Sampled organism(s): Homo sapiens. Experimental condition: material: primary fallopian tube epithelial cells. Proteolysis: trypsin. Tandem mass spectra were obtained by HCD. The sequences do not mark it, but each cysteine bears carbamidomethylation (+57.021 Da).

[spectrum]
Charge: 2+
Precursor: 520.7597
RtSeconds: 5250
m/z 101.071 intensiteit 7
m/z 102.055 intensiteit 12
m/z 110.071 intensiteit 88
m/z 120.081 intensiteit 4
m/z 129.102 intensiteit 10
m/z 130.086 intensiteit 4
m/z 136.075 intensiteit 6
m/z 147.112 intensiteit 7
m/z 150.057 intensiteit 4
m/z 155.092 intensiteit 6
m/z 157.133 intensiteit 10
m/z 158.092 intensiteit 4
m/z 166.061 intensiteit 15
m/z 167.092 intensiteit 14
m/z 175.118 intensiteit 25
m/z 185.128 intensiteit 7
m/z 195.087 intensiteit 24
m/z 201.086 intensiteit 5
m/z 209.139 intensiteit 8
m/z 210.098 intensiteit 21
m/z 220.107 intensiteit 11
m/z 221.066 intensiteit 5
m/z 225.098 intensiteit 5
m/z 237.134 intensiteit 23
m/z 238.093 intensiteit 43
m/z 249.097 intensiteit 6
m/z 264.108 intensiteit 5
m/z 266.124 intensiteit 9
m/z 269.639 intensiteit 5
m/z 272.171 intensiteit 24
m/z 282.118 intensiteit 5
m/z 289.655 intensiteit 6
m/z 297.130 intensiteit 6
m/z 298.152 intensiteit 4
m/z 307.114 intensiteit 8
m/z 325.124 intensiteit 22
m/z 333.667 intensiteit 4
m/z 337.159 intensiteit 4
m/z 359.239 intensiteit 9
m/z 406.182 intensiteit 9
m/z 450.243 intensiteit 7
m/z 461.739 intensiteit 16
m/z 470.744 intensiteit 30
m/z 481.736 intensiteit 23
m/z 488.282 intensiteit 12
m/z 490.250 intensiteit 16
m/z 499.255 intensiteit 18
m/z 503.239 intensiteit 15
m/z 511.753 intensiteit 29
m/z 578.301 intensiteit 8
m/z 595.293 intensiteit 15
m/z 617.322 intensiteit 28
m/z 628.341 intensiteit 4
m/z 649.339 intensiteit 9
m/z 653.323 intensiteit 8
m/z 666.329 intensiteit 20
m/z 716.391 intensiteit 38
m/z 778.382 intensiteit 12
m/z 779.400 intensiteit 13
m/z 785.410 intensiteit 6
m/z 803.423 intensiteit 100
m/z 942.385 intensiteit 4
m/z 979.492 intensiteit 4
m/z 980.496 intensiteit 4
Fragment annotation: 175.118 -> y1; 359.239 -> y3; 488.282 -> y4; 617.322 -> y5; 716.391 -> y6; 803.423 -> y7; 470.744 -> y8++; 238.093 -> b2; 325.124 -> b3; 158.092 -> y1-NH3; 785.410 -> y7-H2O; 461.739 -> y8-H2O++; 307.114 -> b3-H2O; 406.182 -> b4-H2O; 210.098 -> a2; 297.130 -> a3; 511.753 -> precursor-H2O++; 157.133 -> int(AL-CO); 185.128 -> int(AL); 201.086 -> int(EA); 225.098 -> int(HS); 102.055 -> immonium E; 110.071 -> immonium H
Proposed peptide: (+43.01)-GHSVEEALR
Probability: 99%
Modified residues: carbamylation on the N-terminus
Calculated mass: 1039.5047 Da
Precursor error: +0.2 ppm
Explained intensity: 57%
Bonds covered: 7 of 8
From protein: Epiplakin (EPPK1, P58107)
Species: Homo sapiens
Observed mass: 1039.505 Da